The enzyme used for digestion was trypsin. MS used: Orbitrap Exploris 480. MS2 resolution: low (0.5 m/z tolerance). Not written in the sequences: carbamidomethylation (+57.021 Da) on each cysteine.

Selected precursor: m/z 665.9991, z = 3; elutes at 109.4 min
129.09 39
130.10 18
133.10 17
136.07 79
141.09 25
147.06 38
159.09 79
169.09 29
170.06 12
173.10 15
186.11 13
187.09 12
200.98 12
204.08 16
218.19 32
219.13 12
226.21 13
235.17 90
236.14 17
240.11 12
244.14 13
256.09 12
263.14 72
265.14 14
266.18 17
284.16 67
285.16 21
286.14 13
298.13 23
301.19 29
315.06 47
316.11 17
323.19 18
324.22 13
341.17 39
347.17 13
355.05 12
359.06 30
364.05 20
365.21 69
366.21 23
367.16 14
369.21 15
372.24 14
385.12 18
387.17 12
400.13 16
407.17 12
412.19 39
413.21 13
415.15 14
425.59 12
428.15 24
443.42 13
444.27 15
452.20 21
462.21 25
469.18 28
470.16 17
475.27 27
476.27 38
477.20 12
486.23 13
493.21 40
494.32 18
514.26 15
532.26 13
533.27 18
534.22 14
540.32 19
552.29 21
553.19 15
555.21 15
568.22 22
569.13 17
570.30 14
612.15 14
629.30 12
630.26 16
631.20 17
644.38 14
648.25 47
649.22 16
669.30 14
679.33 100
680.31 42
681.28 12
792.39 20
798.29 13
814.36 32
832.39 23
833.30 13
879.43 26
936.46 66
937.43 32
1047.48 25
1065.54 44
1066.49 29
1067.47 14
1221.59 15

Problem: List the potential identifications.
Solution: VYTPADQGVEGSIWQFAK
Probability correct: 0.99
Not ruled out: none in contention

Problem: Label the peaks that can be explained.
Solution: y1-H2O+ 129.09, imm Y 136.07, y1+ 147.06, imm W 159.09, y2+ 218.19, a2+ 235.17, b2+ 263.14, y3-H2O+ or b3-NH3+ 347.17, y3+ 365.21, y3+ isotope 366.21, y4-H2O+ 475.27, y4-NH3+ 476.27, y4-NH3+ isotope 477.20, y4+ 493.21, y4+ isotope 494.32, b5-H2O+ 514.26, b5+ 532.26, y9++ 533.27, b6-H2O+ 629.30, y5+ 679.33, y5+ isotope 680.31, y6+ 792.39, b8-H2O+ 814.36, b8+ 832.39, b8+ isotope 833.30, y7+ 879.43, y8+ 936.46, y8+ isotope 937.43, y9+ 1065.54, y9+ isotope 1066.49, y11+ 1221.59

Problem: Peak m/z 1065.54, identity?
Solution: The peak at m/z 1065.54 is the ion y9+, which here means the last 9 residues (EGSIWQFAK), charge 1+.

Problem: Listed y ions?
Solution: y1, y2, y3, y4, y5, y6, y7, y8, y9 and y11.

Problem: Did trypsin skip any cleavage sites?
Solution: The peptide contains none.